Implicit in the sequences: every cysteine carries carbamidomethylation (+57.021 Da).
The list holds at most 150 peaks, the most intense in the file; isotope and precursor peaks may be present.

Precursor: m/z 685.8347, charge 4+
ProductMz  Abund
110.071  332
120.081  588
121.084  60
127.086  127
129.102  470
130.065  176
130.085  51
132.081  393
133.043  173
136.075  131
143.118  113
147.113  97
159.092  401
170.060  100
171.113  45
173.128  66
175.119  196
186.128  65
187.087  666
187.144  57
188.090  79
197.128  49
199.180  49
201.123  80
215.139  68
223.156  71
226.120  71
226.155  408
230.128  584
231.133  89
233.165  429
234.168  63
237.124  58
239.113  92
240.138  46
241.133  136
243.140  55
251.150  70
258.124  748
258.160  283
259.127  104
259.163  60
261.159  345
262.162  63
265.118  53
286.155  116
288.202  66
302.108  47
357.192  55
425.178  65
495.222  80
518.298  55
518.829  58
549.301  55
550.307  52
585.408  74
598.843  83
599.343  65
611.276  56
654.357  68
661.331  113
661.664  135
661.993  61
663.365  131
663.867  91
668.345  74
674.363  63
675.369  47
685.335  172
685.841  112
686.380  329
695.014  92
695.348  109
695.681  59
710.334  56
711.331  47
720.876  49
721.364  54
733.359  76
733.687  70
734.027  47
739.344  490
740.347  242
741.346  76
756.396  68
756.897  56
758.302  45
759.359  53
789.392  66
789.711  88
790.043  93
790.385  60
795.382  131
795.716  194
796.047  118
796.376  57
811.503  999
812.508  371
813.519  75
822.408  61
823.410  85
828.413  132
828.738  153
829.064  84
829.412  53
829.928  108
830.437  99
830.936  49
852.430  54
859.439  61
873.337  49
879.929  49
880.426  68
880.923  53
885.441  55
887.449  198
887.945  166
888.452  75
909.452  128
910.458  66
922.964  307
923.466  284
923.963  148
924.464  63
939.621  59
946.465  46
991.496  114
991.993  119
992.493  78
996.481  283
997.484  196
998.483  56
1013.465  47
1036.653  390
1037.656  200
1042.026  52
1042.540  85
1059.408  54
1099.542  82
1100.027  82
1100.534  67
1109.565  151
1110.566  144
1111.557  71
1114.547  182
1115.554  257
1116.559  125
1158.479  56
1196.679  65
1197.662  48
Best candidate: AWVWN[Deamidated]THADFADECPKPELLAIR - fairly high, 85%; alternatively AWVWNTHADFADECPKPELLAIR with an M+1 precursor - very low, 10%
Deamidation and a 13C precursor both add about 1 Da.
Modified residues: deamidation on N5; Error: -0.7 ppm; Bond coverage: 17 of 22; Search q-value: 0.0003; Protein: Ran-specific GTPase-activating protein (Ranbp1, P34022); Residues: 119-141; Organism: Mus musculus; Precursor neutral mass: 2739.310 Da; Order not shown by the fragments: A1-W2, P15-K16, P17-E18, L19-A21
Ion assignments (best match): y1 = 175.119; y2 = 288.202; y5 = 585.408; y7 = 811.503; y9 = 1036.653; y9²⁺ = 518.829; y10 = 1196.679; y10²⁺ = 598.843; y11²⁺ = 663.365; y12²⁺ = 720.876; y13²⁺ = 756.396; y14²⁺ = 829.928; y15²⁺ = 887.449; y16²⁺ = 922.964; y17²⁺ = 991.496; y17³⁺ = 661.331; y18²⁺ = 1042.026; y18³⁺ = 695.014; y19²⁺ = 1099.542; y19³⁺ = 733.359; y20³⁺ = 795.382; y21³⁺ = 828.413; b2 = 258.124; b3 = 357.192; y11-H2O²⁺ = 654.357; a2 = 230.128; internal-PK = 226.155; internal-TH = 239.113; internal-WV-CO = 258.160; internal-WV = 286.155; internal-N[Deamidated]THA = 425.178; imm(H) = 110.071; imm(F) = 120.081; imm(C(cam)) = 133.043; imm(W) = 159.092; imm(F) iso1 = 121.084; a2 iso1 = 231.133; b2 iso1 = 259.127; internal-WV-CO iso1 = 259.163; y10²⁺ iso1 = 599.343; y17³⁺ iso1 = 661.664; y17³⁺ iso2 = 661.993; y11²⁺ iso1 = 663.867; y18³⁺ iso1 = 695.348; y18³⁺ iso2 = 695.681; y19³⁺ iso1 = 733.687; y19³⁺ iso2 = 734.027; y13²⁺ iso1 = 756.897; y20³⁺ iso1 = 795.716; y20³⁺ iso2 = 796.047; y20³⁺ iso3 = 796.376; y7 iso1 = 812.508; y14²⁺ iso1 = 830.437; y14²⁺ iso2 = 830.936; y15²⁺ iso1 = 887.945; y15²⁺ iso2 = 888.452; y16²⁺ iso1 = 923.466; y16²⁺ iso2 = 923.963; y16²⁺ iso3 = 924.464; y17²⁺ iso1 = 991.993; y17²⁺ iso2 = 992.493; y9 iso1 = 1037.656

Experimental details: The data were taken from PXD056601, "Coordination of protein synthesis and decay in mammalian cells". The sample analysed here came from Mus musculus. Cleavage enzyme: trypsin. The instrument in this experiment was Orbitrap Exploris 480; ions were fragmented by HCD.